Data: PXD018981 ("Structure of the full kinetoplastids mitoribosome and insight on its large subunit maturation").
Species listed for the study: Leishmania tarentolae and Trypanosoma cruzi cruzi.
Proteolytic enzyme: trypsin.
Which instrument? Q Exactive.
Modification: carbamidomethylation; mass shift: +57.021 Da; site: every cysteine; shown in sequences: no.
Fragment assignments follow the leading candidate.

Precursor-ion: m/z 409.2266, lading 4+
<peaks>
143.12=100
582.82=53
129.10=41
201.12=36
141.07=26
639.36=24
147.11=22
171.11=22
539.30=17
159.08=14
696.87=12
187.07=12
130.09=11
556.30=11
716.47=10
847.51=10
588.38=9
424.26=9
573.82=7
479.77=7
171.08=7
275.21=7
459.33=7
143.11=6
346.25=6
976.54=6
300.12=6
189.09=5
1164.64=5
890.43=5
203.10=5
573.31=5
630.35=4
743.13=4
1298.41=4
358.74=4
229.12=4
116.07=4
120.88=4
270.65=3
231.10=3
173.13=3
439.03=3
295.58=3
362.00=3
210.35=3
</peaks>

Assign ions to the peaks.
147.11,y1
275.21,y2
346.25,y3
459.33,y4
588.38,y5
716.47,y6
358.74,y6++
847.51,y7
424.26,y7++
976.54,y8
539.30,y9++
1164.64,y10
582.82,y10++
639.36,y11++
696.87,y12++
171.11,b2
129.10,y1-H2O
130.09,y1-NH3
479.77,y8-H2O++
573.82,y10-H2O++
630.35,y11-H2O++
143.12,a2
159.08,internal AD-CO
171.08,internal ST-H2O
173.13,internal IS-CO
187.07,internal AD
189.09,internal ST
201.12,internal IS
203.10,internal TE-CO
229.12,internal DI
231.10,internal TE

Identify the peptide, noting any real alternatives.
{"GLADISTEMKELAKK": "confident"}